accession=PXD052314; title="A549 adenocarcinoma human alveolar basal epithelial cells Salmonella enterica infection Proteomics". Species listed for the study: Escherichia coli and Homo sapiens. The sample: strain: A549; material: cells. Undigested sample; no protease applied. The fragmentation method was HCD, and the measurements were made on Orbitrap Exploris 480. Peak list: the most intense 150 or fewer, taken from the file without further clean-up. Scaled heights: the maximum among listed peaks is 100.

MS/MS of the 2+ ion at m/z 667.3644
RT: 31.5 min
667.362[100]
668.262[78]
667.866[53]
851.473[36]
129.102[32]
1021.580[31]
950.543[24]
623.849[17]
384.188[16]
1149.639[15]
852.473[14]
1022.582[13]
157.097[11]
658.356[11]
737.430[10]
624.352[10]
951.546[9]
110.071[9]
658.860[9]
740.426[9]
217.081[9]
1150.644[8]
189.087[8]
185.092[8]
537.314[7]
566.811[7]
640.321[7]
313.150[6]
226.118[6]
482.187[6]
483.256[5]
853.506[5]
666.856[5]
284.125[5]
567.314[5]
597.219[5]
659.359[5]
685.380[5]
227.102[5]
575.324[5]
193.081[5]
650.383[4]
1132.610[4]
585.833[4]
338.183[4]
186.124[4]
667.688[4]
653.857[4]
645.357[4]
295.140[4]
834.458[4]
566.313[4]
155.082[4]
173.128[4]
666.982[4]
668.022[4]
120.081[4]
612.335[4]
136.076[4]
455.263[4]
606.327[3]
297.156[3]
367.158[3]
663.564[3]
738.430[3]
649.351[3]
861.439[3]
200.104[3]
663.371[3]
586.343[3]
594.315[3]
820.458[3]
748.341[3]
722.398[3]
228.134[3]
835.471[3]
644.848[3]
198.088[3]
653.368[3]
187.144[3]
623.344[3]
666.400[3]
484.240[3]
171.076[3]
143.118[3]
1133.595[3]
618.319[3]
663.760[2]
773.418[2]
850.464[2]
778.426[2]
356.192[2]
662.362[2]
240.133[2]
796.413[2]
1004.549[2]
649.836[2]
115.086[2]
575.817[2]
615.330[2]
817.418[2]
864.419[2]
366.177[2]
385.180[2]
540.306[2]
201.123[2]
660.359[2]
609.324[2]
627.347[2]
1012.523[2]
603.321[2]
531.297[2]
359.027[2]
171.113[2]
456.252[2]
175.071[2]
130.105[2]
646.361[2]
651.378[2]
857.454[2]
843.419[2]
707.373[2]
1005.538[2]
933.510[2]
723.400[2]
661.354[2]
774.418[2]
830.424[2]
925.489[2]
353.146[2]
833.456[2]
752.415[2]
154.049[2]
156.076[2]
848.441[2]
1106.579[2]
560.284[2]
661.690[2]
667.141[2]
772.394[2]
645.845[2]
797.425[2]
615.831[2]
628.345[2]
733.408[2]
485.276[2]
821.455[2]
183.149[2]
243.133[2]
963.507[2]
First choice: SPQAVNSIAKRY, probability 99%
Mods: none
Molecular formula: C58H96N18O18
Error: -0.6 ppm
Explained peaks: 338.183 [y2]; 537.314 [y4]; 737.430 [y6]; 851.473 [y7]; 950.543 [y8]; 1021.580 [y9]; 1149.639 [y10]; 575.324 [y10(2+)]; 623.849 [y11(2+)]; 185.092 [b2]; 313.150 [b3]; 384.188 [b4]; 483.256 [b5]; 833.456 [y7-H2O]; 933.510 [y8-NH3]; 1004.549 [y9-NH3]; 1132.610 [y10-NH3]; 566.313 [y10-H2O(2+)]; 566.811 [y10-NH3(2+)]; 615.330 [y11-NH3(2+)]; 295.140 [b3-H2O]; 366.177 [b4-H2O]; 367.158 [b4-NH3]; 157.097 [a2]; 356.192 [a4]; 455.263 [a5]; 658.356 [prec-H2O(2+)]; 667.362 [prec(2+)]; 143.118 [int AV-CO]; 171.113 [int AV]; 173.128 [int SI-CO]; 200.104 [int QA]; 201.123 [int SI]; 226.118 [int PQ]; 297.156 [int PQA]; 136.076 [imm. Y]; 567.314 [y10-NH3(2+) iso1]; 615.831 [y11-NH3(2+) iso1]; 624.352 [y11(2+) iso1]; 658.860 [prec-H2O(2+) iso1]; 659.359 [prec-H2O(2+) iso2]; 667.866 [prec(2+) iso1]; 738.430 [y6 iso1]; 852.473 [y7 iso1]; 951.546 [y8 iso1]; 1022.582 [y9 iso1]; 1150.644 [y10 iso1]